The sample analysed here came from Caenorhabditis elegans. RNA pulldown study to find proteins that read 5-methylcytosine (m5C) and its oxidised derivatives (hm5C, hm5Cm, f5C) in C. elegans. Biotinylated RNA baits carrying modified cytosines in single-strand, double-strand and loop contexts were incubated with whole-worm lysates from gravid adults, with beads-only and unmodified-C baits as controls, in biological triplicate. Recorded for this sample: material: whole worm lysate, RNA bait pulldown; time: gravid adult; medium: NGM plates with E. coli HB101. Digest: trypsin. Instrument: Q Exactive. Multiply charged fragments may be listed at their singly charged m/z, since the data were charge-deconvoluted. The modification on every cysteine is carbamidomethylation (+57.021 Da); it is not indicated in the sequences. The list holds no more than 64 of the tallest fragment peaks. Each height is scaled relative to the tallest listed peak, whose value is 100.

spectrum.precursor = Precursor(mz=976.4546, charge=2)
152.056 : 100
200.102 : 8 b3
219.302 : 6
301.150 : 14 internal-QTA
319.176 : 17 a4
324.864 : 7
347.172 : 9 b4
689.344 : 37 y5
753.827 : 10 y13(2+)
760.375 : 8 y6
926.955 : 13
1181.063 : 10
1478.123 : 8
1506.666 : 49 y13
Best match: GAAFVPMSDSQTAPVWCK
Posterior probability: 0.90
Mods: only the fixed ones | Mass error: -1.1 ppm | Cleavages seen: 5 of 17 | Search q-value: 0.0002 | Organism: Caenorhabditis elegans